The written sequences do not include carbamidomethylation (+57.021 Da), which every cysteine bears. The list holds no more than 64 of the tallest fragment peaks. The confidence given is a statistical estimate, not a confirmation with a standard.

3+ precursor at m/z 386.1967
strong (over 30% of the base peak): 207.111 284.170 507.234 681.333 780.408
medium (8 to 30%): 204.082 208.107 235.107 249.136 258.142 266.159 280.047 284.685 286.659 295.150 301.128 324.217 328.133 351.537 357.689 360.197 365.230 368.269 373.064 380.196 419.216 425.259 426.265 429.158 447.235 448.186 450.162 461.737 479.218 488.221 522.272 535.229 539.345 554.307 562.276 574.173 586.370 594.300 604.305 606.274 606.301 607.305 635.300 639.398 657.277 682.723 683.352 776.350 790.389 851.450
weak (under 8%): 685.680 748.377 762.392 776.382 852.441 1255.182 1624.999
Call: SFAAVSFYHK
Confidence: 99%
Formula: C56H77N13O14
Theoretical neutral mass: 1155.5713 Da
Precursor mass error: -2.6 ppm
Intensity explained: 36%
Backbone bonds with an ion: 7 of 9
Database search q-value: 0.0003
From protein: Fatty acid synthase (Fasn, P19096)
Position in protein: 2410-2419
Protein's organism: Mus musculus
Observed mass: 1155.568 Da
Cleavage: one end was not made by the enzyme
Order not fixed by the main ion series: S1-F2, H9-K10
Fragment assignments: 284.170: y2 +HK, 447.235: y3 +Y, 594.300: y4 +F, 681.333: y5 +S, 780.408: y6 +V, 851.450: y7 +A, 461.737: y8 2+ +A, 235.107: b2 +SF, 266.159: y2-H2O, 762.392: y6-H2O, 207.111: a2, 380.196: precursor-H2O 3+, 258.142: AVS internal, 535.229: SFYH internal

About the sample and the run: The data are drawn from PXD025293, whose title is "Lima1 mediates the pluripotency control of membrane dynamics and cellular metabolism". Organism: Mus musculus. Recorded for this sample: treatment: proximity-dependent biotinylation of Lima1 interactors; extract: anti-biotin antibody enrichment of biotinylated peptides. Proteins were cut into peptides with trypsin. MS instrument: timsTOF Pro. Fragments with a clear isotope pattern were recalculated as singly charged ions.